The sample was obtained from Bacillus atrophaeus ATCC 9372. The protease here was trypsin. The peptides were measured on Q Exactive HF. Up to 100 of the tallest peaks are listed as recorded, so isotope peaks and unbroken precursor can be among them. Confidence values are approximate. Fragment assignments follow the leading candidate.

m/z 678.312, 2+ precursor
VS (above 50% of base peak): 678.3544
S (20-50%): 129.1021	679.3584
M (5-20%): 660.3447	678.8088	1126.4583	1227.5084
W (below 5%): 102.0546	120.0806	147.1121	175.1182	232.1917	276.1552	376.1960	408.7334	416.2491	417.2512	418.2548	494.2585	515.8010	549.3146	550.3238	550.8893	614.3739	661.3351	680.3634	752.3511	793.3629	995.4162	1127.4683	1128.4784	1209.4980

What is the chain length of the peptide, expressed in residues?
The peptide has 12 residues.

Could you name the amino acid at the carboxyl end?
K (lysine).

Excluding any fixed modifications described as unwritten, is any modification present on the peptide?
No, nothing to report.

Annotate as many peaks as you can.
147.11 y1; 276.16 y2; 494.26 y4; 793.36 y7; 995.42 y9; 1126.46 y10; 1227.51 y11; 1209.50 b11; 129.10 y1-H2O; 102.05 imm(E); 120.08 imm(F); 1127.47 y10 isotope; 1128.48 y10 2nd isotope

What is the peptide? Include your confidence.
KTMSDSPDFAEK (99%)

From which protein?
Transcription termination factor Rho (rho, A0ABM5M231), residues 384 to 395.

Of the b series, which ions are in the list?
b11.

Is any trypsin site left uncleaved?
Cleavage did not occur after K1; the total is 1.